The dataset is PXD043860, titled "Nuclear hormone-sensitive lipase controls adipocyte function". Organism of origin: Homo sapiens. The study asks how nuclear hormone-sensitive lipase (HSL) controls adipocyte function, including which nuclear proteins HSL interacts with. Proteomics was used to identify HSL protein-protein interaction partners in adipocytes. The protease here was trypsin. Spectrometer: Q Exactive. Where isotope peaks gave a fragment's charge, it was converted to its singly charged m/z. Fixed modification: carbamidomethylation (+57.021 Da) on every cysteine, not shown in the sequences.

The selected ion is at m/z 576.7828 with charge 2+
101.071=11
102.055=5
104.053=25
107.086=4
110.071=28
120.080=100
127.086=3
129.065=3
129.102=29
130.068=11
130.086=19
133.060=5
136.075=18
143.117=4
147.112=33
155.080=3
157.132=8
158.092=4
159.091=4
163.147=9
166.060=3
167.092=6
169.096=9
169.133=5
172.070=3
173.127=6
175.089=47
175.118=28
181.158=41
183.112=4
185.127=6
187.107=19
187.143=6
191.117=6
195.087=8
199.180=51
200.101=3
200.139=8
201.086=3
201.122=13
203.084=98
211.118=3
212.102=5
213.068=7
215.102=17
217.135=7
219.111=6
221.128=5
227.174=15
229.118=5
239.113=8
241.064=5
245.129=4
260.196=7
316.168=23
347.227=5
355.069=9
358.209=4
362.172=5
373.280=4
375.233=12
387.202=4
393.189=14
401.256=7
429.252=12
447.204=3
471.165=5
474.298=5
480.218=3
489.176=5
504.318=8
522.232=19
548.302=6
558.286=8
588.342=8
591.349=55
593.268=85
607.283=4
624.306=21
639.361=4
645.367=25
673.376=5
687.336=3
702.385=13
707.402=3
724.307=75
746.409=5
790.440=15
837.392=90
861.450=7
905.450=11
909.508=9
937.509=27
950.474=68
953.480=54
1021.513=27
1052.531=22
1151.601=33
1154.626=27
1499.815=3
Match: MALLMAEMSR
Certainty: 99%
Chemical formula: C47H85N13O14S3; Calculated monoisotopic mass: 1151.5501 Da; Error: +0.8 ppm; Backbone bonds with an ion: 8 of 9; Source protein: Vinculin (VCL, P18206); Location: 994-1003; Protein's organism: Homo sapiens; Residues whose order the peaks leave open: M8-S9
Ions assigned:
175.118 y1
393.189 y3
522.232 y4
593.268 y5
724.307 y6
837.392 y7
950.474 y8
1021.513 y9
203.084 b2
316.168 b3
429.252 b4
158.092 y1-NH3
175.089 a2
401.256 a4
102.055 imm E
104.053 imm M